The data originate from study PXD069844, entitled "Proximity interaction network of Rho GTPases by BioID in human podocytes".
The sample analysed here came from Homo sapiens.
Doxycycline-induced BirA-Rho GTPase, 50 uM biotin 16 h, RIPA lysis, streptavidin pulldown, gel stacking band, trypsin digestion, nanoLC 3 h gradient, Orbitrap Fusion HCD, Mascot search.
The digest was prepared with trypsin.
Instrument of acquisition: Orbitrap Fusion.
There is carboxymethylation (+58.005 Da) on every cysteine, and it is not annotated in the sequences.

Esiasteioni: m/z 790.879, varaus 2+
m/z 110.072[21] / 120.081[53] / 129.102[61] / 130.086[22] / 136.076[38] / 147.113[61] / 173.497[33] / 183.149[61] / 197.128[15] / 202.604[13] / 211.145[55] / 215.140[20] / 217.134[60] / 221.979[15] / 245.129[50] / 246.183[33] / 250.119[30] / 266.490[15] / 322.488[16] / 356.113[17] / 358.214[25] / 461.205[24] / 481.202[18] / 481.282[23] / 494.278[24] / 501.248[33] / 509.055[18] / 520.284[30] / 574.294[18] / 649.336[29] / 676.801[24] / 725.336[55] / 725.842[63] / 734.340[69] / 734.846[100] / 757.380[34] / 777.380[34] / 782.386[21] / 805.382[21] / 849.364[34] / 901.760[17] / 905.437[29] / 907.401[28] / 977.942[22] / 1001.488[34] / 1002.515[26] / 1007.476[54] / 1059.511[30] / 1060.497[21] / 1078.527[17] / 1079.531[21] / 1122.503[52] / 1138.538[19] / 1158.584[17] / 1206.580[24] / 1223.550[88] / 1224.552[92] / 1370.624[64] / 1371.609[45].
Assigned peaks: 120.081 imm F | 129.102 y1-18 | 130.086 y1-17 | 147.113 y1 | 183.149 a2 | 211.145 b2 | 246.183 y2 | 358.214 b3 | 461.205 int(PFTD) | 520.284 y4 | 574.294 b5 | 676.801 y11-18(2+) | 725.336 y12-18(2+) | 725.842 y12-18(2+) iso1 | 734.340 y12(2+) | 734.846 y12(2+) iso1 | 777.380 y6 | 1007.476 y8 | 1122.503 y9 | 1223.550 y10 | 1224.552 y10 iso1 | 1370.624 y11
Candidates, best first: {"LPFTDTEQECLVK": "99%"}
Modifications: only the fixed ones
Chemical formula: C69H109N15O25S
Calculated mass: 1579.7440 Da
Explained intensity: 55%
Bond coverage: 9 of 12
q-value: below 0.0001
Taxon: Homo sapiens
Precursor neutral mass: 1579.743 Da
Order taken from the database: T6-E7, Q8-E9, C10-L11